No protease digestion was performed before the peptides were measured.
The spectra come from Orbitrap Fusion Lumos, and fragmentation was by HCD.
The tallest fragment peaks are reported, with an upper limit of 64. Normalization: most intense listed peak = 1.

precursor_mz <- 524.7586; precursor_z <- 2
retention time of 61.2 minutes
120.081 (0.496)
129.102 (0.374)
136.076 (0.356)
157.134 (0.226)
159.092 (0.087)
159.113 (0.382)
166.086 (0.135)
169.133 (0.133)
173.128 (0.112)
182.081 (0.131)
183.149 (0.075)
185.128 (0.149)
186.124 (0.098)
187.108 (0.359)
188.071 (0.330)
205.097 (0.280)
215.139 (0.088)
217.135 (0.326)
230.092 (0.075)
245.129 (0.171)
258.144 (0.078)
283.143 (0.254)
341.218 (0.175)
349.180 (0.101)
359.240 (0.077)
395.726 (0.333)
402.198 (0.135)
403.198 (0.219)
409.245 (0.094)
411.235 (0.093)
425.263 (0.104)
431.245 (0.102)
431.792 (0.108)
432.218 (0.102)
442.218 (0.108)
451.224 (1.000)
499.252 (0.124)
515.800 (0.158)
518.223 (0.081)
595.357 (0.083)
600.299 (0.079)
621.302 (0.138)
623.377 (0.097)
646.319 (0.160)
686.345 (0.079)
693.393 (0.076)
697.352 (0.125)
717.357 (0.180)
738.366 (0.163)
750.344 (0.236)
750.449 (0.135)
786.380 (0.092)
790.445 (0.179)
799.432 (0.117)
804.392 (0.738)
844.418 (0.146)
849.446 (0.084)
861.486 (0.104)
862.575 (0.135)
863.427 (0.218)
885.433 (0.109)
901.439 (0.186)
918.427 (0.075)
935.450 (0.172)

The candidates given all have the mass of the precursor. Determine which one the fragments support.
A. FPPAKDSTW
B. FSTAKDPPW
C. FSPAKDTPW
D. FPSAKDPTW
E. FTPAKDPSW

D, which is FPSAKDPTW.

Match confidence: 0.99
Assigned peaks:
  205.097 y_1
  518.223 y_4
  717.357 y_6
  804.392 y_7
  901.439 y_8
  451.224 y_8^2
  245.129 b_2
  403.198 b_4
  646.319 b_6
  844.418 b_8
  786.380 y_7-18
  442.218 y_8-18^2
  217.135 a_2
  402.198 internal SAKD
  499.252 internal PSAKD
  120.081 F immonium
  159.092 W immonium
Further peaks fit a co-eluting peptide: SVAPNAKITF (2+, m/z 524.30): y_1 166.086, b_2 187.108, b_3 258.144, y_6 693.393, y_7 790.445, y_8 861.486